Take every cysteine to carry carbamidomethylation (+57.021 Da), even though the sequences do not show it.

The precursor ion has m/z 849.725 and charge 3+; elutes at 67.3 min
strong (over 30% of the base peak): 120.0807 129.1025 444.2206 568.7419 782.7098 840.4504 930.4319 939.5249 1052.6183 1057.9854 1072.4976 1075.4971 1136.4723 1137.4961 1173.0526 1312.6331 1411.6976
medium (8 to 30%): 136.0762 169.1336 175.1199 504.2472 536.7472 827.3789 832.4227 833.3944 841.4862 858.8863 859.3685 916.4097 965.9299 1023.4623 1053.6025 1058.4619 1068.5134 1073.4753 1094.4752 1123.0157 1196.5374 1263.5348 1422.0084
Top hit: GVFEAIVDQSPFVPEETM(+15.99)EEQK with a sodium ion in place of a proton (+21.982 Da); the site is not settled
Estimated probability: 0.40
Identified fragments:
F immonium	120.0807
a2	129.1025
b5	504.2472
y9-CH4SO++	536.7472
y9++	568.7419
y15++	916.4097
y16++	965.9299
y18++	1057.9854
b10	1068.5134
y9	1136.4723
b12	1312.6331
b13	1411.6976

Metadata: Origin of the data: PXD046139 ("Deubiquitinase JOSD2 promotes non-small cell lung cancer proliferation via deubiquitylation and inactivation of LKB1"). Source organism: Homo sapiens. Recorded for this sample: material: cell lysate affinity pull-down. Peptides were generated by digestion with trypsin. Instrument: Q Exactive Plus, HCD.